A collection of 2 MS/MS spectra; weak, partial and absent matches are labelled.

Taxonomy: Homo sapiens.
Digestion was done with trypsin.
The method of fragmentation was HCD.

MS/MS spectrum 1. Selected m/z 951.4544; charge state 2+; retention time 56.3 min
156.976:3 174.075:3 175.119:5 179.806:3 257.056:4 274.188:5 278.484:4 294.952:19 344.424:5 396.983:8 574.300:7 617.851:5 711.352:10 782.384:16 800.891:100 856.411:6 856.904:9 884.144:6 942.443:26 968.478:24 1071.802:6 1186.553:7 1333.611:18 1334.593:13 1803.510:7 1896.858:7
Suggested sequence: ATEPGLFSMWAHNGEVR
How sure: 99%
Formula: C84H124N24O25S
Explained intensity: 71%
Backbone bonds with an ion: 9 of 16
Species: Homo sapiens
Assignments: 175.12 -> y1 +R | 274.19 -> y2 +V | 574.30 -> y5 +NGE | 711.35 -> y6 +H | 782.38 -> y7 +A | 968.48 -> y8 +W | 1186.55 -> y10 +SM | 1333.61 -> y11 +F | 800.89 -> y14 2+ +PGL | 856.41 -> y15-H2O 2+ | 856.90 -> y15-NH3 2+ | 942.44 -> prec-H2O 2+

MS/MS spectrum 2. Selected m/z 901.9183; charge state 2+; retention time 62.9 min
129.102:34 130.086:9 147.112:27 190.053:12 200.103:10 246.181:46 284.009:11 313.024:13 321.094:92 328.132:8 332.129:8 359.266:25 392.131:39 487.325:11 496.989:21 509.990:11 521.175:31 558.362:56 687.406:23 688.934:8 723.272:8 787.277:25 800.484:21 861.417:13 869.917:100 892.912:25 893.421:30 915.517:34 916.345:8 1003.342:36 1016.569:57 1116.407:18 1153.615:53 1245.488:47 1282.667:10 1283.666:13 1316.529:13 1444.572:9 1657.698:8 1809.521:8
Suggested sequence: [+42.0106]-MM[+15.9949]AEEHTDLEAQIVK
How sure: 55%
Next best: [+42.0106]-M[+15.9949]MAEEHTDLEAQIVK (40%)
Species: Homo sapiens
Assignments for the leading candidate: 147.11 -> y1 +K | 246.18 -> y2 +V | 359.27 -> y3 +I | 487.33 -> y4 +Q | 558.36 -> y5 +A | 687.41 -> y6 +E | 800.48 -> y7 +L | 915.52 -> y8 +D | 1016.57 -> y9 +T | 1153.62 -> y10 +H | 1282.67 -> y11 +E | 321.09 -> b2 +[+42.0106]-MM[+15.9949] | 392.13 -> b3 +A | 521.18 -> b4 +E | 787.28 -> b6 +EH | 1003.34 -> b8 +TD | 1245.49 -> b10 +LE | 1316.53 -> b11 +A | 1444.57 -> b12 +Q | 129.10 -> y1-H2O | 130.09 -> y1-NH3 | 328.13 -> b3-CH4SO | 869.92 -> prec-CH4SO 2+ | 892.91 -> prec-H2O 2+ | 200.10 -> int(AQ) | 893.42 -> prec-H2O 2+ iso1 | 1283.67 -> y11 iso1